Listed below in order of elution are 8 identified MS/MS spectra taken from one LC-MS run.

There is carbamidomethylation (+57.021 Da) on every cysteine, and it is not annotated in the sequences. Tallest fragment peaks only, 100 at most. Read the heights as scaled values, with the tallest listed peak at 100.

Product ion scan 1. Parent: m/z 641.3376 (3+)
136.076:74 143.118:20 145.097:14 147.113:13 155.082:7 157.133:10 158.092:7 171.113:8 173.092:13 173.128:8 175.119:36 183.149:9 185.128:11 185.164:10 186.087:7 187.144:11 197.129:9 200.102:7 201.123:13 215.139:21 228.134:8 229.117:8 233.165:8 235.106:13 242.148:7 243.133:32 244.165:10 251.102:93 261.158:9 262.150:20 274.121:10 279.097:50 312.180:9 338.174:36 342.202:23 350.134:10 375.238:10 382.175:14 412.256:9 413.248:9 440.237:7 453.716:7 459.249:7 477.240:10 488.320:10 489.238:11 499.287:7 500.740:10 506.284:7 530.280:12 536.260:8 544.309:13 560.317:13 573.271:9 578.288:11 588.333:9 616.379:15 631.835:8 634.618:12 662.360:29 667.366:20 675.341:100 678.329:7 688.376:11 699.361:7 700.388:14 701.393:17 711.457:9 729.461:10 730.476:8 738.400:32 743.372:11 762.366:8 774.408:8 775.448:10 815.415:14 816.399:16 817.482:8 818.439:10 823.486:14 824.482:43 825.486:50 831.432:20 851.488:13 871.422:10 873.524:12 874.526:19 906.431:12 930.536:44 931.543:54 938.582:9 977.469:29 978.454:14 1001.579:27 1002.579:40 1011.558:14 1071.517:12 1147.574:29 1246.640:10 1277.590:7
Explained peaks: {"y1-NH3": 158.092, "y1": 175.119, "y2": 312.180, "y3": 440.237, "b9++": 500.740, "b10++": 536.260, "y5": 667.366, "y6": 738.400, "b7": 743.372, "y7": 851.488, "b8": 871.422, "b10": 1071.517}
Best candidate: KPLM(ox)DAAQEAIANLQHR (90%)
Molecular formula: C81H136N26O26S | Monoisotopic mass: 1920.9840 Da | Stretches of unproven order: K1-A7, N13-L14

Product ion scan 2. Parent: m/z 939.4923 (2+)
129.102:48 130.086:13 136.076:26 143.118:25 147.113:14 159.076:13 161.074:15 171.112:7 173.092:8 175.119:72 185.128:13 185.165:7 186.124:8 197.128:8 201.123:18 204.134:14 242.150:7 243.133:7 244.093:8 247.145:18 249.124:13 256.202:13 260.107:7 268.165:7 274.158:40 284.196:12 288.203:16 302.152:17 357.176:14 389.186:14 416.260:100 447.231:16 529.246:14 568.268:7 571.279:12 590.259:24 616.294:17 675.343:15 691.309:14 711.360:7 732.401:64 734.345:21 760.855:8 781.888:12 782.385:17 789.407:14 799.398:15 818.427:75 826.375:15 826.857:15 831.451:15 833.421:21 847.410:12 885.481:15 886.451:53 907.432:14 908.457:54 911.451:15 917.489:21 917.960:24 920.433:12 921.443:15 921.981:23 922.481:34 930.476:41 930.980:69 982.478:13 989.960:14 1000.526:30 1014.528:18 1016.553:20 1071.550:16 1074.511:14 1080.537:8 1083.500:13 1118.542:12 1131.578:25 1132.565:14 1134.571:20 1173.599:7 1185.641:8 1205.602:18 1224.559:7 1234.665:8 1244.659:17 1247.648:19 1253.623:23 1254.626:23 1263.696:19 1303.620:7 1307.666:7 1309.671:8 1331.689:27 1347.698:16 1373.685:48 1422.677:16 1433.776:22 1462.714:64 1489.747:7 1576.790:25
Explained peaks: {"immonium Y": 136.076, "y1": 175.119, "b2": 243.133, "y2": 288.203, "internal-IDQ": 357.176, "y3": 416.260, "b5": 571.279, "y12++": 732.401, "b7-H2O": 782.385, "y14++": 818.427, "prec-H2O++": 930.476, "prec-NH3++": 930.980, "b9": 1014.528, "b10": 1071.550, "b12": 1347.698, "b13": 1462.714}
Best candidate: LEGDRQTTLGYIDQLR (99%)
Molecular formula: C80H132N24O28 | Monoisotopic mass: 1876.9643 Da | Stretches of unproven order: L1-E2, G3-D4, Q6-L9, Y11-I12

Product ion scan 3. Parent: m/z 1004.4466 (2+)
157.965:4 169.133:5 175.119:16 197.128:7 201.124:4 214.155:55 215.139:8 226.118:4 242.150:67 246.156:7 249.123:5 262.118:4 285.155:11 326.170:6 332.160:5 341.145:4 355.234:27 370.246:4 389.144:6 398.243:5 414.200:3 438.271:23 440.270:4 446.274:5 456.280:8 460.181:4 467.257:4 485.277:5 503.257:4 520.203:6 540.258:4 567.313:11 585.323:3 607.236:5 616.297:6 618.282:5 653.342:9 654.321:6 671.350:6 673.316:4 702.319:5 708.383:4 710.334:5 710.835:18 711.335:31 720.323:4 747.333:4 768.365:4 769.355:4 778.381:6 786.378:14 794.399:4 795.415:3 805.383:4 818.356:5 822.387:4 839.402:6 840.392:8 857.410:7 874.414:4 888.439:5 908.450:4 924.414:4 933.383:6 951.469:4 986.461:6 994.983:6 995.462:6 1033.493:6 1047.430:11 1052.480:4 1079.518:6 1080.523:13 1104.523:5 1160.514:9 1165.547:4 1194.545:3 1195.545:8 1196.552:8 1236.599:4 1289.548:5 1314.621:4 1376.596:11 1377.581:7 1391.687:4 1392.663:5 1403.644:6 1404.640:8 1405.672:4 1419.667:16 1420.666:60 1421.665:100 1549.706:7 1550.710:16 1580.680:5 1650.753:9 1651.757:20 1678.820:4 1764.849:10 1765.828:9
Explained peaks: {"y1": 175.119, "a2": 215.139, "y4": 503.257, "y5": 618.282, "b7-NH3": 702.319, "y6": 747.333, "y7": 818.356, "y8": 933.383, "prec-H2O++": 995.462, "y9": 1047.430, "y10": 1160.514, "y11": 1289.548, "y12": 1376.596, "y14": 1580.680}
Best candidate: ELANGFSELNDAEDQAER (90%)
Molecular formula: C82H126N24O35 | Monoisotopic mass: 2006.8817 Da | Stretches of unproven order: E1-N4, G5-F6, Q15-E17

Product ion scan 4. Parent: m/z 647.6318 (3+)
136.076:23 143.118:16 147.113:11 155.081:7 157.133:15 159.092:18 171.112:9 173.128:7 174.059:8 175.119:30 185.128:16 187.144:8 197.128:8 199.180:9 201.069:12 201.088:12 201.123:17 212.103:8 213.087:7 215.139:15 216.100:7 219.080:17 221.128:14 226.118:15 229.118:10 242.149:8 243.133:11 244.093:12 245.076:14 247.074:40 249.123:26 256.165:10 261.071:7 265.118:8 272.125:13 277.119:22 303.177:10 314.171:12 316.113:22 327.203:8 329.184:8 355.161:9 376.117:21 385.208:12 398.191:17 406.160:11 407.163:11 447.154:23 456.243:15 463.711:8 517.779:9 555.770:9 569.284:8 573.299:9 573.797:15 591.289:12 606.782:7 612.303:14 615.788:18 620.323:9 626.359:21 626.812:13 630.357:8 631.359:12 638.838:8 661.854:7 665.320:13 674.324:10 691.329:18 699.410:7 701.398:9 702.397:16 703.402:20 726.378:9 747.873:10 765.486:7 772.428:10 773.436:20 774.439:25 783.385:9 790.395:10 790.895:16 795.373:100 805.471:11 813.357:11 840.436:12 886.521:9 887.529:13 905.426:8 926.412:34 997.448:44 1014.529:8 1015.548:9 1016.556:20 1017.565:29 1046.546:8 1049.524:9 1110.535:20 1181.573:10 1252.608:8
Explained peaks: {"y1": 175.119, "a2": 219.080, "b2": 247.074, "internal-AAL": 256.165, "internal-EAA": 272.125, "y2": 303.177, "internal-EAI": 314.171, "internal-DEA": 316.113, "internal-AALA": 327.203, "b3": 376.117, "internal-AIEA": 385.208, "y6++": 398.191, "b4": 447.154, "y7++": 463.711, "y9++": 555.770, "y4": 569.284, "y10++": 591.289, "y11++": 626.812, "y12++": 691.329, "y13++": 747.873, "y14++": 783.385, "y6": 795.373, "y16++": 905.426, "y7": 926.412, "y8": 997.448, "y9": 1110.535, "y10": 1181.573, "y11": 1252.608}
Best candidate: MDEAIEAALAMPEHEQR (99%)
Molecular formula: C80H129N23O29S2 | Monoisotopic mass: 1939.8768 Da | Stretches of unproven order: P12-E13, H14-E15

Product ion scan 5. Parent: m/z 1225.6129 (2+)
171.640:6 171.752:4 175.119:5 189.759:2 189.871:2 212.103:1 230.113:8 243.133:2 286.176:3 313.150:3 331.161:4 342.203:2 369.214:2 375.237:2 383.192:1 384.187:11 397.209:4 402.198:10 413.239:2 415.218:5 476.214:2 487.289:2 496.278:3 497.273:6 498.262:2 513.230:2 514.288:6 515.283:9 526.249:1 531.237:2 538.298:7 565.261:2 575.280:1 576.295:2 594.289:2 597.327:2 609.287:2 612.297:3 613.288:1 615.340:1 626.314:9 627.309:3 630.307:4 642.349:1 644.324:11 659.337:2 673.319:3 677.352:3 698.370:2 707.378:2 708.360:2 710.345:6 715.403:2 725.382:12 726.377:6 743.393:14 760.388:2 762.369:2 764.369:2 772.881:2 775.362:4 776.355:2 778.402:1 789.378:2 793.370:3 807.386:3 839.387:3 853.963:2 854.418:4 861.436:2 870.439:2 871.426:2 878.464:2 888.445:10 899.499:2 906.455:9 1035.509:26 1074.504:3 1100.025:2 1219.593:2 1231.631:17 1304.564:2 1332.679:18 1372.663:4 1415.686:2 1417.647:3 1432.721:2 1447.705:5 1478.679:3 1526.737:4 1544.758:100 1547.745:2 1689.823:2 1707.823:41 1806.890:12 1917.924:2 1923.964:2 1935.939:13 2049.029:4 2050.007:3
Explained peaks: {"y1": 175.119, "b2-H2O": 212.103, "b2": 230.113, "internal-IE": 243.133, "internal-TAI": 286.176, "b3-H2O": 313.150, "b3": 331.161, "internal-IEV": 342.203, "y3": 375.237, "internal-PVEG": 383.192, "b4-H2O": 384.187, "b4": 402.198, "internal-AIEV": 413.239, "internal-TAIE": 415.218, "a5": 487.289, "b5-H2O": 497.273, "b5": 515.283, "y4": 538.298, "b6-H2O": 626.314, "b6": 644.324, "y6": 710.345, "b7-H2O": 725.382, "b7": 743.393, "y14-NH3++": 764.369, "y14++": 772.881, "y7": 839.387, "y15++": 854.418, "a8": 878.464, "b8-H2O": 888.445, "b8": 906.455, "y9": 1035.509, "b11": 1219.593, "y11": 1231.631, "y12": 1332.679, "y13": 1447.705, "y14-H2O": 1526.737, "y14": 1544.758, "y15-H2O": 1689.823, "y15": 1707.823, "y16": 1806.890, "y17-H2O": 1917.924, "y17": 1935.939, "y18": 2049.029}
Best candidate: TQTAIEVYPDTPVPVEGDYSLR (99%)
Molecular formula: C109H168N26O38 | Monoisotopic mass: 2449.2013 Da | Stretches of unproven order: T1-Q2, P12-V13, P14-V15, G17-D18, S20-L21

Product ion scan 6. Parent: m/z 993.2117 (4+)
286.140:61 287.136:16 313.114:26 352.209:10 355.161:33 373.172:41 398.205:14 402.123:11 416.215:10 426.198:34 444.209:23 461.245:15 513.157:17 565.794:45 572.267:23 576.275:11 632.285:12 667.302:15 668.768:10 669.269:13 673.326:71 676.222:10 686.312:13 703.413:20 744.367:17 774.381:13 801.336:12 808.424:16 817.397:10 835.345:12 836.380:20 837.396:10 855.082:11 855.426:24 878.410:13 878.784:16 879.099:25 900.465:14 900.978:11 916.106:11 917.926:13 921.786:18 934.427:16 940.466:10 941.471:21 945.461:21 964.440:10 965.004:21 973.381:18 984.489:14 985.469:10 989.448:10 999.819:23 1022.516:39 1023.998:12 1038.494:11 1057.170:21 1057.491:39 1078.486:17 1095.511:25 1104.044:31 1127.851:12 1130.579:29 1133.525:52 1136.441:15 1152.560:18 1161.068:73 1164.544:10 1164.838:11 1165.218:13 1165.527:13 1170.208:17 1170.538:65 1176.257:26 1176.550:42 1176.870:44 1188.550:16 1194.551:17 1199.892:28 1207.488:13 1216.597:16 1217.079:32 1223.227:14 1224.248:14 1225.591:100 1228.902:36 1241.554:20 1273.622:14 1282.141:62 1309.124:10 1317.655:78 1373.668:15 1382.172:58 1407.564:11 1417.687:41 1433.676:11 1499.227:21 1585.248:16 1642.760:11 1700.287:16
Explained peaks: {"b3": 286.140, "internal-SAQ": 287.136, "y6++": 352.209, "b4-H2O": 355.161, "b4": 373.172, "a5": 416.215, "b5-H2O": 426.198, "b5": 444.209, "y10++": 565.794, "b6": 572.267, "b7": 686.312, "y6": 703.413, "y13++": 744.367, "y20+++": 774.381, "b8": 801.336, "y14++": 808.424, "y21+++": 817.397, "y22+++": 855.082, "y24+++": 921.786, "y25+++": 945.461, "y17++": 965.004, "b10": 973.381, "y26+++": 999.819, "y18++": 1022.516, "y28+++": 1057.170, "y29+++": 1095.511, "y19++": 1104.044, "y10": 1130.579, "y30+++": 1133.525, "b11": 1136.441, "y20-NH3++": 1152.560, "y20++": 1161.068, "y32+++": 1199.892, "b12": 1207.488, "y21-H2O++": 1216.597, "y21-NH3++": 1217.079, "y21++": 1225.591, "y33+++": 1228.902, "y22-NH3++": 1273.622, "y22++": 1282.141, "y23-NH3++": 1309.124, "y23++": 1317.655, "y24-NH3++": 1373.668, "y24++": 1382.172, "b14": 1407.564, "y25++": 1417.687, "y26++": 1499.227, "y28++": 1585.248, "y29++": 1642.760}
Best candidate: DGLSAQNDGDYAEALENYDEALKLEDNPTDRGETLK (99%)
Molecular formula: C166H257N45O68 | Monoisotopic mass: 3968.8036 Da | Stretches of unproven order: D1-L3, G9-D10, E20-L22, L24-D26, N27-D30, R31-K36

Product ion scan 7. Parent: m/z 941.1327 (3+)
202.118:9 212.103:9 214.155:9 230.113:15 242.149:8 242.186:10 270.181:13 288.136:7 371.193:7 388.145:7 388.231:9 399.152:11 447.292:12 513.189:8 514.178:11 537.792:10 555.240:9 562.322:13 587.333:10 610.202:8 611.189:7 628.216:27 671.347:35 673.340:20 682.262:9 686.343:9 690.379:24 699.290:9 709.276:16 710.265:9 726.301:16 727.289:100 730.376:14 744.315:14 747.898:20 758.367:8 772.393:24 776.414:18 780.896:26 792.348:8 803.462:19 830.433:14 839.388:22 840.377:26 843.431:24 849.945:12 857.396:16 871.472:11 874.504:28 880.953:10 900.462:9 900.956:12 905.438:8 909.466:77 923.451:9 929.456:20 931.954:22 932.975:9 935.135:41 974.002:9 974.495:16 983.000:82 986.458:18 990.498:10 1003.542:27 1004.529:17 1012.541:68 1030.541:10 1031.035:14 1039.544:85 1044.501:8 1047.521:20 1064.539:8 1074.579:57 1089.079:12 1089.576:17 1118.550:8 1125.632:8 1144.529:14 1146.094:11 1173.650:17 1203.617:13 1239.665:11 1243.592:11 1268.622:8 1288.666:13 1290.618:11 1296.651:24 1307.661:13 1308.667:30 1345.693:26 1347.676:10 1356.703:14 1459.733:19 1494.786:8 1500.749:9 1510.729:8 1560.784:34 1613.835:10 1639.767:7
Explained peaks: {"a2": 202.118, "b2-H2O": 212.103, "internal-IQ-CO": 214.155, "b2": 230.113, "internal-IQ": 242.149, "internal-VAEA": 371.193, "internal-TNGD": 388.145, "b4-NH3": 399.152, "y4": 447.292, "b5-H2O": 513.189, "b5-NH3": 514.178, "y10++": 537.792, "y5": 562.322, "y11++": 587.333, "b6-NH3": 628.216, "y6": 690.379, "b7-H2O": 726.301, "b7-NH3": 727.289, "y14++": 730.376, "b7": 744.315, "y15-NH3++": 772.393, "y15++": 780.896, "y7": 803.462, "y16++": 830.433, "b8-H2O": 839.388, "b8-NH3": 840.377, "b8": 857.396, "y8": 874.504, "y17++": 880.953, "y18-H2O++": 900.462, "y18-NH3++": 900.956, "y18++": 909.466, "prec-H2O+++": 935.135, "y19-H2O++": 974.002, "y19-NH3++": 974.495, "y19++": 983.000, "b9-H2O": 986.458, "y9": 1003.542, "y20-H2O++": 1030.541, "y20-NH3++": 1031.035, "y20++": 1039.544, "y10": 1074.579, "y21++": 1089.079, "y21++ M+1": 1089.576, "b11-H2O": 1144.529, "y22++": 1146.094, "y11": 1173.650, "y23++": 1203.617, "b12-H2O": 1243.592, "y12": 1288.666, "y25++": 1296.651, "y13": 1345.693, "y14": 1459.733, "y15": 1560.784}
Best candidate: QTGEDNVLFGTVTNGDVAEAIQDATKK (99%)
Molecular formula: C119H193N33O46 | Monoisotopic mass: 2820.3777 Da | Stretches of unproven order: Q1-T2, G3-E4, A24-K27

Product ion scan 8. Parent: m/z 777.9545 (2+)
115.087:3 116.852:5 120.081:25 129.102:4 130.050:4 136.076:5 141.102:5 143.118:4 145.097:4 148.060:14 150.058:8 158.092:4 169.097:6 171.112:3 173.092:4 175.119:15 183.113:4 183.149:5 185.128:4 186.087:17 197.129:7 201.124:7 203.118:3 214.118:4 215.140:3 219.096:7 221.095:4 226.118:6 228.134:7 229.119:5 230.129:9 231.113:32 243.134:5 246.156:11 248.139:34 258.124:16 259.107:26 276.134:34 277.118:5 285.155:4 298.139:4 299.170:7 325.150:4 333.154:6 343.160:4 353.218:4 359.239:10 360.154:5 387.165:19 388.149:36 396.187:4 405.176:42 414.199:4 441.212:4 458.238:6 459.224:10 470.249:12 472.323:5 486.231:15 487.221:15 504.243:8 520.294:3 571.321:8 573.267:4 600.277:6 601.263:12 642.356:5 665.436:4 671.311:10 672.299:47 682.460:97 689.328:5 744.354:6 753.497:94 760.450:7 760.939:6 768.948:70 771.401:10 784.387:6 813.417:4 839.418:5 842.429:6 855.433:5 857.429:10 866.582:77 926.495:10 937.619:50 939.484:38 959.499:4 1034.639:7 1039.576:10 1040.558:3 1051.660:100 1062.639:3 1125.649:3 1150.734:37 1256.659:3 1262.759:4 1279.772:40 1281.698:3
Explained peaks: {"immonium F": 120.081, "internal-AP-CO": 141.102, "y1-NH3": 158.092, "internal-AP": 169.097, "y1": 175.119, "internal-AL": 185.128, "internal-NA": 186.087, "internal-EV-CO": 201.124, "internal-VN": 214.118, "internal-EV": 229.119, "y2": 246.156, "a2": 248.139, "b2-H2O": 258.124, "b2-NH3": 259.107, "b2": 276.134, "internal-FE": 277.118, "internal-VNA": 285.155, "internal-NAL": 299.170, "internal-EVN-H2O": 325.150, "internal-EVN": 343.160, "internal-ALAP": 353.218, "y3": 359.239, "b3-H2O": 387.165, "b3-NH3": 388.149, "b3": 405.176, "internal-EVNA": 414.199, "y4": 472.323, "b4-H2O": 486.231, "b4-NH3": 487.221, "b4": 504.243, "b5-H2O": 600.277, "b5-NH3": 601.263, "y6-NH3": 665.436, "b6-H2O": 671.311, "b6-NH3": 672.299, "y6": 682.460, "b6": 689.328, "y7": 753.497, "prec-H2O++": 768.948, "b8-H2O": 855.433, "y8": 866.582, "y9": 937.619, "y10-NH3": 1034.639, "y10": 1051.660, "y11": 1150.734, "y12": 1279.772}
Best candidate: QFEVNALAPLLLAR (99%)
Molecular formula: C72H119N19O19 | Monoisotopic mass: 1553.8930 Da | Stretches of unproven order: Q1-F2, P9-L10

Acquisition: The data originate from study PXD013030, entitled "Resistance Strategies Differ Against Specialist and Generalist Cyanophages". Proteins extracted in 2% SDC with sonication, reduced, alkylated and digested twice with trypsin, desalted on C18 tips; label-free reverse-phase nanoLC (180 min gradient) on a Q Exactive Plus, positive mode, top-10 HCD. Sample conditions: organism: Synechococcus; treatment: cyanophage infection. The proteins were cleaved with trypsin. Fragmentation used: HCD.